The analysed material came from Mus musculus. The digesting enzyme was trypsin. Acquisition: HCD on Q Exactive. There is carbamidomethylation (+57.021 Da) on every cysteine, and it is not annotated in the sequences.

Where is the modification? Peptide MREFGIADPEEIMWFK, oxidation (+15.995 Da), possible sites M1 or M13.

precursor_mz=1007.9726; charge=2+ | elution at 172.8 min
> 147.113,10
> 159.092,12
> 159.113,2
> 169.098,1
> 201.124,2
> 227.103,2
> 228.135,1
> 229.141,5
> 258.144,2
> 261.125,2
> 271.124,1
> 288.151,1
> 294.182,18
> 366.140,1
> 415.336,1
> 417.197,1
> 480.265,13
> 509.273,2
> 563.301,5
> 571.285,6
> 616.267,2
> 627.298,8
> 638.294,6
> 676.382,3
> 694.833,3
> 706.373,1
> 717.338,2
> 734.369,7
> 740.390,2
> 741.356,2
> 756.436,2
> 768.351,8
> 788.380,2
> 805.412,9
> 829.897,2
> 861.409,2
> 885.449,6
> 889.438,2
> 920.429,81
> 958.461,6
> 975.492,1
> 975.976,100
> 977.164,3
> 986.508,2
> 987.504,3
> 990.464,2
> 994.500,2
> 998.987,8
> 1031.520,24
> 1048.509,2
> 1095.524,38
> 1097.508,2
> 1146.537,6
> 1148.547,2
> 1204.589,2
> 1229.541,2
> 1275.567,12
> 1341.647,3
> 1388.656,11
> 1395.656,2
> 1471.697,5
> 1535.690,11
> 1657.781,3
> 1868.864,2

ion(s): b8 at 920.429, y8 at 1095.524 and b11 at 1275.567 | fits: M13 | does not fit: M1. The peptide is MREFGIADPEEIM(ox)WFK; the site is M13.

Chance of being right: 0.99
Annotated peaks: 147.113 is y1 | 159.092 is Imm-W | 227.103 is PE internal | 271.124 is b2-NH3 | 288.151 is b2 | 294.182 is y2 | 417.197 is b3 | 480.265 is y3 | 563.301 is y4-CH4SO | 616.267 is PEEIM(ox) internal | 627.298 is y4 | 638.294 is b11(2+) | 676.382 is y5-CH4SO | 694.833 is b12(2+) | 706.373 is a6 | 717.338 is b6-NH3 | 734.369 is b6 | 740.390 is y5 | 768.351 is b13(2+) | 788.380 is b7-NH3 | 805.412 is b7 | 920.429 is b8 | 975.976 is parent-CH4SO(2+) | 998.987 is parent-H2O(2+) | 1031.520 is y8-CH4SO | 1095.524 is y8 | 1146.537 is b10 | 1275.567 is b11 | 1388.656 is b12 | 1471.697 is b13-CH4SO | 1535.690 is b13 | 1657.781 is b14-CH4SO | 1868.864 is b15